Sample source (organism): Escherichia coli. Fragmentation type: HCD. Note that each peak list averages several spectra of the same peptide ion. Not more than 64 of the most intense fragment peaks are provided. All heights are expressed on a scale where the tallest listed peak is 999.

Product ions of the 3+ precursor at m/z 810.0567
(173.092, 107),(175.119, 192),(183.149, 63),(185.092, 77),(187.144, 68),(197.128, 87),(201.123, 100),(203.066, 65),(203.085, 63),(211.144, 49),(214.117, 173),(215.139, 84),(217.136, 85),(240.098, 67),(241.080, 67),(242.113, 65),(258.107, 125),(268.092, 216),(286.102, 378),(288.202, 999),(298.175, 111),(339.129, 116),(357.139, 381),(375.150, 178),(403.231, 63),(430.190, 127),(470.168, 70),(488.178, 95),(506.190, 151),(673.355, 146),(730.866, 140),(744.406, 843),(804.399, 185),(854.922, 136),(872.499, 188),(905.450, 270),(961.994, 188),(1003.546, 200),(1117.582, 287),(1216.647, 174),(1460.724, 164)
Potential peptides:
#1 N(deam)STAMLTTFN(deam)EVNMKPIMDLR | near certain, 99%
Modifications: deamidation on N1 and deamidation on N10
Formula: C103H170N26O35S3
Cleavages seen: 16 of 20
Protein: Dihydrolipoyllysine-residue succinyltransferase component of 2-oxoglutarate dehydrogenase complex (sucB, P0AFG6)
Position in protein: 197-217
Protein's organism: Escherichia coli
Residues the ladder does not order: N1-S2, T3-A4, P16-M18
Labelled peaks: y2 (288.202), y6 (744.406), b4-H2O (357.139), b3-H2O (286.102), y9 (1117.582), y15^2+ (905.450), y8 (1003.546), y1 (175.119), y7 (872.499), y16^2+ (961.994), y13^2+ (804.399), b4 (375.150), y10 (1216.647), VN internal (214.117), y12 (1460.724), b5 (506.190), y11^2+ (673.355), y12^2+ (730.866), y14^2+ (854.922), TA internal (173.092), b5-H2O (488.178), LT-H2O internal (197.128), LT internal (215.139), LT-CO internal (187.144), b2 (203.066), AM internal (203.085), PI-CO internal (183.149), y3 (403.231), PI internal (211.144)